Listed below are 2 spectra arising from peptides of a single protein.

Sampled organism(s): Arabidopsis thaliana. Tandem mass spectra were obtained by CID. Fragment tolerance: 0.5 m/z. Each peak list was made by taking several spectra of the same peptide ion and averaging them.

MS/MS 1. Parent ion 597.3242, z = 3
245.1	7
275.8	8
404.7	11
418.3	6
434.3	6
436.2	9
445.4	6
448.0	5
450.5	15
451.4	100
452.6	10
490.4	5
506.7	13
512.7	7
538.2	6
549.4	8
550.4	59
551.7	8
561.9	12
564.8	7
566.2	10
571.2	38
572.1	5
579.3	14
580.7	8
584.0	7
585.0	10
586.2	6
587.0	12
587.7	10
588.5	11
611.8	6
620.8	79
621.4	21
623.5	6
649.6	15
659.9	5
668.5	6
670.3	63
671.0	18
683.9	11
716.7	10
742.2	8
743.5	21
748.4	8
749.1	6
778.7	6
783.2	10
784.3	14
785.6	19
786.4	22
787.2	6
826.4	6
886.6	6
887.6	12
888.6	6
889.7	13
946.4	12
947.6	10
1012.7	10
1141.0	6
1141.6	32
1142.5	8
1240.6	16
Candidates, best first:
#1 [iTRAQ8plex]-YENDWEVVK[iTRAQ8plex], 99%
Peak labels:
ion	m/z
y2++	275.8
b4-H2O++	404.7
y1-NH3+	434.3
y1+	451.4
y1+ isotope	452.6
b5++	506.7
y2+	550.4
b6++	571.2
b2-H2O+	579.3
y7-H2O++	588.5
b7++	620.8
y3+	649.6
b8++	670.3
y4+	778.7
b4+	826.4
b6+	1141.6
b6+ isotope	1142.5
b7+	1240.6

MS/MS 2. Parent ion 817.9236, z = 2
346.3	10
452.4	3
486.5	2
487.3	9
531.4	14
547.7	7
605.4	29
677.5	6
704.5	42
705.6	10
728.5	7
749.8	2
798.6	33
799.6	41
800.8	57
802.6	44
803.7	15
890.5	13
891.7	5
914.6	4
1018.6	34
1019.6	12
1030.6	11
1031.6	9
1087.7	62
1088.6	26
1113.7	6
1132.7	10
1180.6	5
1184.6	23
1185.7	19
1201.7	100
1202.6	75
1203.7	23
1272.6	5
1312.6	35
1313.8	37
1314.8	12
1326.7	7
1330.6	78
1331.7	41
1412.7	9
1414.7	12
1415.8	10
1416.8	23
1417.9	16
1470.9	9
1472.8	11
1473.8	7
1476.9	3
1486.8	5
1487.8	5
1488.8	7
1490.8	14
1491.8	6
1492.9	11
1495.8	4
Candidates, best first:
#1 [iTRAQ8plex]-ENGVDAQIASGGGR, 99%
Peak labels:
ion	m/z
y4+	346.3
y6-NH3+	487.3
b2-NH3+	531.4
b3+	605.4
b4+	704.5
b4+ isotope	705.6
y8-NH3+	728.5
b6+	890.5
b6+ isotope	891.7
y10-NH3+	914.6
b7+	1018.6
b7+ isotope	1019.6
y11+	1030.6
y11+ isotope	1031.6
y12+	1087.7
y12+ isotope	1088.6
b8-H2O+	1113.7
b9-H2O+ or y13-NH3+	1184.6
y13+	1201.7
b10-NH3+	1272.6

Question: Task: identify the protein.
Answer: 2,3-bisphosphoglycerate-independent phosphoglycerate mutase 1 (PGM1, O04499).

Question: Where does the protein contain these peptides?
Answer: ENGVDAQIASGGGR (192-205), YENDWEVVK (213-221).

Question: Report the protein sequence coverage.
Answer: 23 of 557 residues covered (4%).